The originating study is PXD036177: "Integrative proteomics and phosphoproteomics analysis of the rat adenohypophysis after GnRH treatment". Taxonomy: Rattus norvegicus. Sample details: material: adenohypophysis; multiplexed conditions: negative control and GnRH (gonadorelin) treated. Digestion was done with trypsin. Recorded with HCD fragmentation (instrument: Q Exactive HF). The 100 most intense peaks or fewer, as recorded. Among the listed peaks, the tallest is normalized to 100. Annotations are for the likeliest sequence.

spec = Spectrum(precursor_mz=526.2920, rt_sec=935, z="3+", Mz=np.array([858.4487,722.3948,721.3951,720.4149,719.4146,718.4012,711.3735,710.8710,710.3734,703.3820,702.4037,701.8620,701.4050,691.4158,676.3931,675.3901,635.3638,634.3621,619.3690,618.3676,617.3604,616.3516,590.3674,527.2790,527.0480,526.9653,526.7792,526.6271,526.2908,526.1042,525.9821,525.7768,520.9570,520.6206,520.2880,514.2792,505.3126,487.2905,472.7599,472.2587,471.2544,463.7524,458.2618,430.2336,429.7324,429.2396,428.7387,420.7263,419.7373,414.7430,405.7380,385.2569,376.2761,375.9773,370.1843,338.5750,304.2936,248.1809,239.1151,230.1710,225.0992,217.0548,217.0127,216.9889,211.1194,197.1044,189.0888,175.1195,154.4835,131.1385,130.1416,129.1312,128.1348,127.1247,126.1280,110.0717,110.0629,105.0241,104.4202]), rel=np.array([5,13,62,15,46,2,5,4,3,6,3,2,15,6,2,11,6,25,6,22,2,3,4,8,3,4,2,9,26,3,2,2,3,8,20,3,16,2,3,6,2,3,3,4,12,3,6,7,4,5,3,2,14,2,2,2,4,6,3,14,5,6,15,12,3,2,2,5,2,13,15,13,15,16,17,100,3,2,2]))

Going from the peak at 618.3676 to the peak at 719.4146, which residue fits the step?
A gap of 101.0470 fits threonine (T), residue mass 101.0477.

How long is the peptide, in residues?
10 residues long.

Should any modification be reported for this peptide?
Yes. Reportable: a TMT 6/10/11-plex tag on the N-terminus and a TMT 6/10/11-plex tag on K10.

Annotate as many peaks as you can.
mz,ion
110.0717,imm(H)
126.1280,reporter ion
127.1247,reporter ion
128.1348,reporter ion
129.1312,reporter ion
130.1416,reporter ion
131.1385,reporter ion
197.1044,int. HS-CO
211.1194,int. TH-CO
225.0992,int. HS
230.1710,cleaved tag
239.1151,int. TH
376.2761,y1
419.7373,b6-H2O++
420.7263,y5-H2O++
428.7387,b6++
429.2396,b6++ M+1
429.7324,y5++
430.2336,y5++ M+1
471.2544,y6-H2O++
472.2587,b7++
472.7599,b7++ M+1
505.3126,y2
520.2880,precursor-H2O+++
520.6206,precursor-H2O+++ M+1
520.9570,precursor-H2O+++ M+2
526.2908,precursor+++
526.6271,precursor+++ M+1
526.9653,precursor+++ M+2
616.3516,y3-H2O
617.3604,y3-H2O M+1
618.3676,b4
619.3690,b4 M+1
634.3621,y3
635.3638,y3 M+1
691.4158,a5
701.4050,b5-H2O
702.4037,b5-H2O M+1
703.3820,y4-H2O
719.4146,b5
720.4149,b5 M+1
721.3951,y4
722.3948,y4 M+1
858.4487,y5

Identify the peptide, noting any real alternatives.
[+229.1629]-TSSLTHSEEK[+229.1629]
Match confidence: 0.99
Could also be: -

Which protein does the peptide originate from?
Ran-binding protein 3 (Ranbp3, A0A8I5ZVI9), residues 159 to 168 (shared; other genes: 1).

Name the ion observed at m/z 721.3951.
m/z 721.3951 is due to y4, that is, the last 4 residues (SEEK), charge 1+.